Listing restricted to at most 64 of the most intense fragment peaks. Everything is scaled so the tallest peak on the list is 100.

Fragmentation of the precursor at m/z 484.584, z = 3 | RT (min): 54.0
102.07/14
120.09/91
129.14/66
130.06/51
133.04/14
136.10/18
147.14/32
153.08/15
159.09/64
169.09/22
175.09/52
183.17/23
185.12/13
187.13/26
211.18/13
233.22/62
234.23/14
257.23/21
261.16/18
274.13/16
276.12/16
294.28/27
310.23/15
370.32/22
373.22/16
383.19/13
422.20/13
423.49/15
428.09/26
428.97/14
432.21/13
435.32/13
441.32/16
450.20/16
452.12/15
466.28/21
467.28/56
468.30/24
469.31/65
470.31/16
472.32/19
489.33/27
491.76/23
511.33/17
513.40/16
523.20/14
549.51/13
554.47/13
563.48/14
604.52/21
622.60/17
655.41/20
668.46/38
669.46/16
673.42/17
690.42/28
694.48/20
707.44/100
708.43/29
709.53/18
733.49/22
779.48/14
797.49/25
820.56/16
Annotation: 120.09 (immonium F), 129.14 (y1-H2O), 469.31 (b5), 159.09 (immonium W), 668.46 (y5), 147.14 (y1), 294.28 (y2), 797.49 (y6), 370.32 (b4), 655.41 (b6), 669.46 (y5 M+1), 470.31 (b5 M+1), 554.47 (y4)
Peptide call: SGKPVWENM(ox)LFK (0.99)
PTMs: oxidation on M9
Chemical formula: C67H102N16O18S
Backbone bonds with an ion: 7 of 11
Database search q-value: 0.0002
Taxon: Toxoplasma gondii
Precursor neutral mass: 1450.730 Da
Stretches of unproven order: S1-P4, M9-L10

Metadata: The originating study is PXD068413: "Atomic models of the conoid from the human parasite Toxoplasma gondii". The sample originates from Toxoplasma gondii. The proteins were cleaved with trypsin. Instrument = Orbitrap Eclipse. Fragment masses are of low resolution, good to about 0.5 m/z.